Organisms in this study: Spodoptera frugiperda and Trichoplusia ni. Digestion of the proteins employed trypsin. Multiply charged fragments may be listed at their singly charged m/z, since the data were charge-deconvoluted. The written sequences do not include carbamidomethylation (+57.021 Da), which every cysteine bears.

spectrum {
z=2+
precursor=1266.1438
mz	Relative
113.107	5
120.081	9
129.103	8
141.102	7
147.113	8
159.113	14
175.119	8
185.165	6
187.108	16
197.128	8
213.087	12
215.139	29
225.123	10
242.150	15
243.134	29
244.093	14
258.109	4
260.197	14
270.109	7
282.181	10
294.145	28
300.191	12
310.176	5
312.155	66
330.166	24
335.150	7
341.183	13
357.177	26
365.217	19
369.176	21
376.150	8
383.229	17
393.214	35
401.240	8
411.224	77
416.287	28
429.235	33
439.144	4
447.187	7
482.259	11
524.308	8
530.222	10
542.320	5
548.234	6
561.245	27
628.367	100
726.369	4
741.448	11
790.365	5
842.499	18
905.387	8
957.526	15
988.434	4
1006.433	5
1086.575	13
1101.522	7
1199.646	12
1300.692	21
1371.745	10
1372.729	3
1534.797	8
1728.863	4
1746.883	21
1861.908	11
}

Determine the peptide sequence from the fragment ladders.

The neutral mass calculated from the precursor m/z 1266.1438 and charge 2+ is 2530.273 Da.

Start at 19.018 (water plus a proton) and follow the y series from the C-terminus:
y1 147.113: +128.095 = K
y2 260.197: +113.084 = L/I
y(n) 416.287: +156.090 = a gap (could be R, or G + V, in either order)
y(n) 628.367: +212.080 = a gap (could be D + P, in either order)
y(n) 741.448: +113.081 = L/I
y(n) 842.499: +101.051 = T
y(n) 957.526: +115.027 = D
y(n) 1086.575: +129.049 = E
y(n) 1199.646: +113.071 = L/I
y(n) 1300.692: +101.046 = T
y(n) 1371.745: +71.053 = A
y(n) 1534.797: +163.052 = Y
y(n) 1746.883: +212.086 = a gap (could be D + P, in either order)
y(n) 1861.908: +115.025 = D
Interval from the last y ion to the full peptide (MH+): 669.37 = a gap (residues unknown)

b ladder, starting at 1.007 for a proton, read from the N-terminus:
b2 243.134: +242.127 = a gap (could be E + L/I, or K + N, in either order)
b3 330.166: +87.032 = S
b4 429.235: +99.069 = V
b5 542.320: +113.085 = L/I

Joining the ladders at b 542.320 and y 1861.908: 128.06 = Q

Result: <242.127>SVLQD<212.086>YATLEDTL<212.080><156.090>LK, incomplete where a mass is shown. Read L as L or I.

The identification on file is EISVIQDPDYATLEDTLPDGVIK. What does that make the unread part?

- EI: calculated 242.127, observed 242.127
- PD: calculated 212.080, observed 212.086
- PD: calculated 212.080, observed 212.080
- GV: calculated 156.090, observed 156.090
Total: 2530.269 Da calculated, 2530.273 Da from the precursor.

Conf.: 0.99
Assignments:
628.367,y6+
411.224,b4-H2O+
312.155,b3-H2O+
429.235,b4+
215.139,a2+
243.134,b2+
416.287,y4+
357.177,int(IQD)
330.166,b3+
1300.692,y12+
1746.883,y16+
369.176,int(PDGV)
842.499,y8+
187.108,int(SV)
957.526,y9+
242.150,int(IQ)
244.093,int(QD)
159.113,int(SV-CO)
260.197,y2+
1086.575,y10+
1199.646,y11+
213.087,int(DP)
300.191,int(ISV)
482.259,int(PDGVI)
741.448,y7+
1861.908,y17+
1371.745,y13+
225.123,b2-H2O+
282.181,int(ISV-H2O)
147.113,y1+
524.308,b5-H2O+
376.150,int(PDY)
401.240,a4+
1534.797,y14+
129.103,y1-H2O+
270.109,int(PDG)
447.187,int(PDYA)
548.234,int(PDYAT)
542.320,b5+
1728.863,y16-H2O+